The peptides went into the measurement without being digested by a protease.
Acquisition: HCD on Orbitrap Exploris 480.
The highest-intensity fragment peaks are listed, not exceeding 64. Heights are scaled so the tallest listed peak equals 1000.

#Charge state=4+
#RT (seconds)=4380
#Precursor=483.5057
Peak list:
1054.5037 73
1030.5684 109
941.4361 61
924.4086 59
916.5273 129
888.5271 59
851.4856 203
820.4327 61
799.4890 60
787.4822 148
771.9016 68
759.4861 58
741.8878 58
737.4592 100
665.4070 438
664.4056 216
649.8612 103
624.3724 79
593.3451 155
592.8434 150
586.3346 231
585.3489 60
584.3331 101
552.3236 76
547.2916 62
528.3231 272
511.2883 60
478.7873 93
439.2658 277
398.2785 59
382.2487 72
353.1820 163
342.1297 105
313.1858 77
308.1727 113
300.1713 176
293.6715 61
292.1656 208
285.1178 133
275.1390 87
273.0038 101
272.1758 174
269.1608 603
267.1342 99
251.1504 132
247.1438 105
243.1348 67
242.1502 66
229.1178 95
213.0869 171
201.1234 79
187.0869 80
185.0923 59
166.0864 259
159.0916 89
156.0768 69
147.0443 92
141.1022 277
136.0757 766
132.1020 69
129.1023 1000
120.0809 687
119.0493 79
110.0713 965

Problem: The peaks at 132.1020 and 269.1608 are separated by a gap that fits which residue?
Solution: The residue mass of histidine (H) is 137.0589, which matches the gap of 137.0588.

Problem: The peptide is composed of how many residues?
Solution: A total of 16 residues.

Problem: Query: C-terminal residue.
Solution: Leucine or isoleucine, symbol L/I.

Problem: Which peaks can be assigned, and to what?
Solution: 110.0713 (imm H), 120.0809 (imm F), 132.1020 (y1+), 136.0757 (imm Y), 185.0923 (internal-PD-CO), 201.1234 (internal-EV-CO), 213.0869 (internal-PD), 229.1178 (internal-EV), 251.1504 (y2-H2O+), 269.1608 (y2+), 275.1390 (b2-NH3+), 292.1656 (b2+), 293.6715 (y5++), 308.1727 (internal-GLH), 342.1297 (internal-PDE), 382.2487 (y3+), 439.2658 (y4+), 478.7873 (y8++), 528.3231 (y9++), 547.2916 (y14+++), 584.3331 (y10-NH3++), 586.3346 (y5+), 592.8434 (y10++), 593.3451 (y10++ isotope), 649.8612 (y11++), 771.9016 (y13++), 820.4327 (y14++)

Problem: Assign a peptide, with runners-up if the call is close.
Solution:
* YKPDENEVRTLFGLHL 99%

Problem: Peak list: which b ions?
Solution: b2.